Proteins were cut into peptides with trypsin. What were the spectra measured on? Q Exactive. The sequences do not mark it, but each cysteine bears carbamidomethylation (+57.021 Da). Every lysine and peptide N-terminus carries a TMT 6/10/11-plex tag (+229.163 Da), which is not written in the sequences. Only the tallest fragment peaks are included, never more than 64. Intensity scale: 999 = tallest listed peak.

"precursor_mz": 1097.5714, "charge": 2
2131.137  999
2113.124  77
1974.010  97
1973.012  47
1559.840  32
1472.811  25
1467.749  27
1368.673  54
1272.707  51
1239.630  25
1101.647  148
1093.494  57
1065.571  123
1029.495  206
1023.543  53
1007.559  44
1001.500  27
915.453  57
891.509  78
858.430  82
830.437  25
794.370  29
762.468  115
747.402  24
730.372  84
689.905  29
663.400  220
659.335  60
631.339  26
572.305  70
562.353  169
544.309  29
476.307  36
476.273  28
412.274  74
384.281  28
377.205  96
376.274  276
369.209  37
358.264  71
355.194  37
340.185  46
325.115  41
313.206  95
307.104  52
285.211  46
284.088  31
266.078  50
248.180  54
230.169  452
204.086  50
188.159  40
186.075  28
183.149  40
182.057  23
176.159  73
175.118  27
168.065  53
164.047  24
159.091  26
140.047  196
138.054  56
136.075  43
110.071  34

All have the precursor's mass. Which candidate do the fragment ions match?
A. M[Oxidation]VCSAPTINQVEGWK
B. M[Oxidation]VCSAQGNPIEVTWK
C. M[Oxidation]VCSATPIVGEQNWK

B. Series b and y, matched ions: 5 for A, 11 for B and 5 for C.

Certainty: 99%
Marked peaks: 159.091 imm(W); 230.169 whole tag; 340.185 internal PIE; 358.264 y1-H2O; 376.274 y1; 377.205 b1; 412.274 b2-CH4SO; 476.273 b2; 562.353 y2; 572.305 b3-CH4SO; 659.335 b4-CH4SO; 663.400 y3; 730.372 b5-CH4SO; 762.468 y4; 794.370 b5; 858.430 b6-CH4SO; 891.509 y5; 915.453 b7-CH4SO; 1029.495 b8-CH4SO; 1065.571 precursor-CH4SO^2+; 1093.494 b8; 1101.647 y7; 1239.630 b10-CH4SO; 1272.707 y9; 1368.673 b11-CH4SO; 1467.749 b12-CH4SO